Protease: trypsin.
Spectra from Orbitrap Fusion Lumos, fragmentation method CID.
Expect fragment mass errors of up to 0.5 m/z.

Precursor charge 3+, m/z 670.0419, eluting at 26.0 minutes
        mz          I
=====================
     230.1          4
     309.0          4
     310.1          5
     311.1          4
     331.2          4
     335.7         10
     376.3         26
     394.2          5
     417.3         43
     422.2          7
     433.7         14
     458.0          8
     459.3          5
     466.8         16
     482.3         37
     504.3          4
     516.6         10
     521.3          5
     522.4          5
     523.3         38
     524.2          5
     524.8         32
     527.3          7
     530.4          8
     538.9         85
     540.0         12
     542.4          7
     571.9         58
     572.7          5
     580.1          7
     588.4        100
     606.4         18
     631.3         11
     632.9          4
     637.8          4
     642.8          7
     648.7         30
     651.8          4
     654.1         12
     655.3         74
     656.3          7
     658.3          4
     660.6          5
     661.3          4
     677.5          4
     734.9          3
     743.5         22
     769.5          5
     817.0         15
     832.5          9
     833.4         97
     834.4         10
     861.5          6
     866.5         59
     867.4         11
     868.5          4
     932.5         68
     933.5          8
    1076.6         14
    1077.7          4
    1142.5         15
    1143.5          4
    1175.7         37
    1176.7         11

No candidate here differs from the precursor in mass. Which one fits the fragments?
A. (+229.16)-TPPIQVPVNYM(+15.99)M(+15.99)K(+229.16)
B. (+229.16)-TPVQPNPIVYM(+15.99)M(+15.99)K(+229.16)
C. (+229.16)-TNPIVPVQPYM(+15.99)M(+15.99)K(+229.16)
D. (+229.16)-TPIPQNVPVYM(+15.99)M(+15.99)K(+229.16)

Option B.

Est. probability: 0.99
Assigned peaks:
b9(2+)	588.4
y4	833.4
b8(2+)	538.9
b4	655.3
y5	932.5
b6	866.5
y7(2+)	571.9
y4(2+)	417.3
y2	523.3
b7(2+)	482.3
b9	1175.7
y1	376.3
b11(2+)	743.5
y5(2+)	466.8
y7	1142.5
b12(2+)	817.0
b8	1076.6
b6(2+)	433.7
b6 iso1	867.4
b9 iso1	1176.7
y4 iso1	834.4
y3(2+)	335.7
y5 iso1	933.5
b3	527.3
b4 iso1	656.3
y2 iso1	524.2
b8 iso1	1077.7
y9(2+)	677.5
b1	331.2
y7 iso1	1143.5